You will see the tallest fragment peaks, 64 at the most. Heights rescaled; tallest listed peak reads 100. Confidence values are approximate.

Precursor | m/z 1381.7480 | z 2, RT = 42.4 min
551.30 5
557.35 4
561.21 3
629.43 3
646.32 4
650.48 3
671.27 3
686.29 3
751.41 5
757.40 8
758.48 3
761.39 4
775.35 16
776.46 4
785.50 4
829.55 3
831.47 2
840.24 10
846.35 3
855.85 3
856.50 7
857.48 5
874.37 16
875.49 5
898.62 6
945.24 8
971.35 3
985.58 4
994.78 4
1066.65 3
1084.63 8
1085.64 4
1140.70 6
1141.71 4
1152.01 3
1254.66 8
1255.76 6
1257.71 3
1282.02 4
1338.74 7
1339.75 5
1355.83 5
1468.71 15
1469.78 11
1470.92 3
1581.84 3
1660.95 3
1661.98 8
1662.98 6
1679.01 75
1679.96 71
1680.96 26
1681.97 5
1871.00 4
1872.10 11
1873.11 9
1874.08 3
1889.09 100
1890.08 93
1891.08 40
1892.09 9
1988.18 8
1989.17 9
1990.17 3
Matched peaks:
y4	551.30
y5	650.48
y6	751.41
y7	898.62
y9	1140.70
y10	1254.66
y11	1355.83
y12	1468.71
y13	1581.84
y14	1679.01
y14²⁺	840.24
y16	1889.09
y16²⁺	945.24
y17	1988.18
y17²⁺	994.78
b7	646.32
b8	775.35
b9	874.37
b11	1084.63
y11-NH3	1338.74
y14-H2O	1660.95
y14-NH3	1661.98
y16-H2O	1871.00
y16-NH3	1872.10
b8-H2O	757.40
b9-H2O	856.50
b11-H2O	1066.65
b8-H2O+i	758.48
b8+i	776.46
b9+i	875.49
b11+i	1085.64
y9+i	1141.71
y10+i	1255.76
y11-NH3+i	1339.75
y12+i	1469.78
y14-NH3+i	1662.98
y14+i	1679.96
y16-NH3+i	1873.11
y16+i	1890.08
y17+i	1989.17
Ranking: {"AEFLAGGEVPIPLITNNQFTVEFKK": "99%"}
Modified residues: none; Calculated mass: 2761.4691 Da; Source protein: Protein transporter, outer bacterial membrane secretin (Secretin) family (MXAN_3106, Q1D7R4); Residues whose order the peaks leave open: A1-G7, P10-I11, N17-Q18, E22-K25

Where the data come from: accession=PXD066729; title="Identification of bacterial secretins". Sample conditions: organism: Myxococcus xanthus; strain: DK1622; material: cell envelope. Digestion: trypsin. Instrument: LTQ Orbitrap Elite (fragmentation by CID). Expect fragment mass errors of up to 0.5 m/z.